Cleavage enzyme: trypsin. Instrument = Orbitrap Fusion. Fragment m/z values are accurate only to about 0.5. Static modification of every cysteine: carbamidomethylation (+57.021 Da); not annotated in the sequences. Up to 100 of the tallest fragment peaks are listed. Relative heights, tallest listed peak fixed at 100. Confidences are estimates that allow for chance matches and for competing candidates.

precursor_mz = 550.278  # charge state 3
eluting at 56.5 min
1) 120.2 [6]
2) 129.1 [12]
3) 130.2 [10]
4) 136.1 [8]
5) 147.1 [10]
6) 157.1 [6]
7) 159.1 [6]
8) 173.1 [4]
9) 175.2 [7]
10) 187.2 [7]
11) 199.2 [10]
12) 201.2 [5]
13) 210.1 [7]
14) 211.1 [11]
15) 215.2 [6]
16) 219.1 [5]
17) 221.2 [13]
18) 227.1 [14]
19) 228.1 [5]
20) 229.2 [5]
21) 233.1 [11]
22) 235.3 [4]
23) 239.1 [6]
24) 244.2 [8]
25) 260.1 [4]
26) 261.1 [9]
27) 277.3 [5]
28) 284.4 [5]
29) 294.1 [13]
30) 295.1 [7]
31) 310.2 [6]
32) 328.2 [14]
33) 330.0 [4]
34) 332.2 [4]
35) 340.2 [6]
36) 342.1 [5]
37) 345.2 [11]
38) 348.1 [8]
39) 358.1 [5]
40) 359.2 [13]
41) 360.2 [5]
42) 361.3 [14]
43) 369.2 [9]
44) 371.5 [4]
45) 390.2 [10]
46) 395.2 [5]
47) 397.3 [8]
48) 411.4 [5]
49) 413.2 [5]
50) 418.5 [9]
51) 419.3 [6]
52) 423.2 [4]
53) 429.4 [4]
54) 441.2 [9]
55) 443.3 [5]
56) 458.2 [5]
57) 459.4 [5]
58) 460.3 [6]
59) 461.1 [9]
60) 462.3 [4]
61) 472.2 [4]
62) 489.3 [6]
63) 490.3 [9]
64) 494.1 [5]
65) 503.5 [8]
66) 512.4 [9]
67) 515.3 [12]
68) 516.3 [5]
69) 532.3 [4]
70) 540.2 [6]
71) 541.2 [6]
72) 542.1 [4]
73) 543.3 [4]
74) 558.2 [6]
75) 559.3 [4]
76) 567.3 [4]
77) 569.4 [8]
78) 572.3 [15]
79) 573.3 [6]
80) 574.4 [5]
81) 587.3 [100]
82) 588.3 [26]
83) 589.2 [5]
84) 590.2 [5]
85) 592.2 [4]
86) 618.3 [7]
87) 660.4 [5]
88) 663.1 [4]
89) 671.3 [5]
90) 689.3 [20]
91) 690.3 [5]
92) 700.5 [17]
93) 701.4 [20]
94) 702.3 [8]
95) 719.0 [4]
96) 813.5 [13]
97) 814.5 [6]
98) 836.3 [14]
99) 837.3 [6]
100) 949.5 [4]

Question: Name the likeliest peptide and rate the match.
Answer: MEEVEAM(+15.99)LLPETLK (very high)

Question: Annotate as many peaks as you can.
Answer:
m/z 587.3: y(5)
m/z 588.3: y(5) 13C
m/z 689.3: b(6)
m/z 700.5: y(6)
m/z 836.3: b(7)
m/z 361.3: y(3)
m/z 294.1: y(5)²⁺
m/z 813.5: y(7)
m/z 129.1: y(1)-H2O
m/z 233.1: a(2)
m/z 390.2: b(3)
m/z 147.1: y(1)
m/z 261.1: b(2)
m/z 490.3: y(4)
m/z 569.4: y(5)-H2O
m/z 618.3: b(5)
m/z 489.3: b(4)
m/z 814.5: y(7) 13C
m/z 837.3: b(7) 13C
m/z 671.3: b(6)-H2O
m/z 690.3: b(6) 13C

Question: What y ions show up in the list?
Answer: y1, y3, y4, y5, y6 and y7.

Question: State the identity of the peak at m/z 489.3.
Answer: What appears at m/z 489.3 is b(4), namely the first 4 residues (MEEV), charge 1+.